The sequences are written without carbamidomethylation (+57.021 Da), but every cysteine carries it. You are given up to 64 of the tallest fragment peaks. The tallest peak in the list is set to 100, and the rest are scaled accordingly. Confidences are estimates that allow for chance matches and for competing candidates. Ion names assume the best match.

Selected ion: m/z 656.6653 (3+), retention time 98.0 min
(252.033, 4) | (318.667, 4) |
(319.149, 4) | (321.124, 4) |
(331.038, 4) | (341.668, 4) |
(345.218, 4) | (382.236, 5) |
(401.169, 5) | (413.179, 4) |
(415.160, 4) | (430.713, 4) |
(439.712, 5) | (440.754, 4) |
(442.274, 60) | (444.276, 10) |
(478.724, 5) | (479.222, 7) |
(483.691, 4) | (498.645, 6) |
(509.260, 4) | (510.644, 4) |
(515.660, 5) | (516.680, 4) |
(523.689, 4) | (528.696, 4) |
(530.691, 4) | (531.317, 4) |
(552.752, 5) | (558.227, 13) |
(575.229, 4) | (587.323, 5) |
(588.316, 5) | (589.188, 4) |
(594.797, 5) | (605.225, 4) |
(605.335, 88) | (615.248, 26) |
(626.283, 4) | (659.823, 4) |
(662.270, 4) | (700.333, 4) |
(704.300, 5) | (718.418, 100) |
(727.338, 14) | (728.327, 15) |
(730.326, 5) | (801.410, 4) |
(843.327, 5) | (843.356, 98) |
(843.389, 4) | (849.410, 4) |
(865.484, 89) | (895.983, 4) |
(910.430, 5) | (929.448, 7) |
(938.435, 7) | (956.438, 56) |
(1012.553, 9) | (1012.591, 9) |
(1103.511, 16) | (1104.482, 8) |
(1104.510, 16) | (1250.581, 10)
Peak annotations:
345.218,y(3)
413.179,b(8)-H2O^2+
442.274,y(4)
478.724,b(9)^2+
558.227,b(5)
605.335,y(5)
615.248,b(6)
700.333,a(7)
718.418,y(6)
728.327,b(7)
843.356,b(8)
865.484,y(7)
938.435,b(9)-H2O
956.438,b(9)
1012.553,y(8)
1103.511,b(10)
1104.510,b(10) isotope
1250.581,b(11)
Sequences that fit: {"THGFDGLDLFFLYPGLR": "99%"}
Modifications: none
Calculated monoisotopic mass: 1966.9941 Da
Residues the ladder does not order: T1-D5, G15-R17

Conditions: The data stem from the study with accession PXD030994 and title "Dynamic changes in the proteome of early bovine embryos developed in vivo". The sample is from Bos taurus. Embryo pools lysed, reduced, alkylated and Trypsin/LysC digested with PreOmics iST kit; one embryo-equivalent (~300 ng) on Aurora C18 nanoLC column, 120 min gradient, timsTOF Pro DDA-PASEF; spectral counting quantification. The sample: strain: Holstein (donor dams); material: pooled embryos; setting: developed in vivo; time: blastocyst. Cleavage enzyme: trypsin. Acquisition instrument: timsTOF Pro.